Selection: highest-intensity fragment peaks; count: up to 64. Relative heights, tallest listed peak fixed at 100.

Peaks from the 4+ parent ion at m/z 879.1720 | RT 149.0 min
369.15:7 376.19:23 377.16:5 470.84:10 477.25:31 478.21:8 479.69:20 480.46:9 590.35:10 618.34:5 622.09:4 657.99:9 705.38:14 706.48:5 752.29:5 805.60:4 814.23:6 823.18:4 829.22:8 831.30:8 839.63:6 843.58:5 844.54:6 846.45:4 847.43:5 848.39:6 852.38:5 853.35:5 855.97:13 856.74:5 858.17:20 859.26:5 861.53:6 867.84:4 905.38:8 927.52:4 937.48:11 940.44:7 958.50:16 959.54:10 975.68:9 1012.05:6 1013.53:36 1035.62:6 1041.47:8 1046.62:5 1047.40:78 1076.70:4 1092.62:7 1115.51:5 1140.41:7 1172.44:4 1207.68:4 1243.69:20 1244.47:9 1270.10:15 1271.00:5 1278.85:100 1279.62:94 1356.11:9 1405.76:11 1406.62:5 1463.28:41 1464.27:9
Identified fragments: [(376.19, "y1"), (477.25, "y2"), (590.35, "y3"), (705.38, "y4"), (861.53, "y6"), (958.50, "y7"), (479.69, "y7^2"), (752.29, "b6"), (855.97, "b16^2"), (905.38, "b17^2"), (1012.05, "b19^2"), (1207.68, "b22^2"), (1278.85, "b24^2"), (940.44, "y7-18"), (377.16, "y1 M+1"), (478.21, "y2 M+1"), (706.48, "y4 M+1"), (959.54, "y7 M+1")]
Ranked matches: {"NHEEELQSFQAGGPGEVNVEM(+15.99)DAAPGVDLTK(+229.16)": "85%"}
Modifications: oxidation on M21 and a TMT 6/10/11-plex tag on K31
Chemical formula: C146[13C]4H234N39[15N]O55S
Monoisotopic mass: 3512.6568 Da
Error: +0.6 ppm
Intensity explained: 34%
Bonds covered: 11 of 30
Source protein: Keratin, type I cytoskeletal 12 (Krt12, Q64291)
Location: 259-289
Neutral mass: 3512.659 Da
Order taken from the database: N1-L6, Q7-E16, N18-V19, E20-D22, G26-V27

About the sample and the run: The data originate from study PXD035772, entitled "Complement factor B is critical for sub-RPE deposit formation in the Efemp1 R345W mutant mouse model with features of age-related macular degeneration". The material is from Mus musculus. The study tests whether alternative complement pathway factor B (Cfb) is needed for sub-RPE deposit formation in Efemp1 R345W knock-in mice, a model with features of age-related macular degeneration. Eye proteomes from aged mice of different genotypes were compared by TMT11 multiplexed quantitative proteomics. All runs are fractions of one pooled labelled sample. Protein digestion was performed with trypsin. Instrument: Orbitrap Fusion Lumos, CID. Fragment m/z values are accurate only to about 0.5.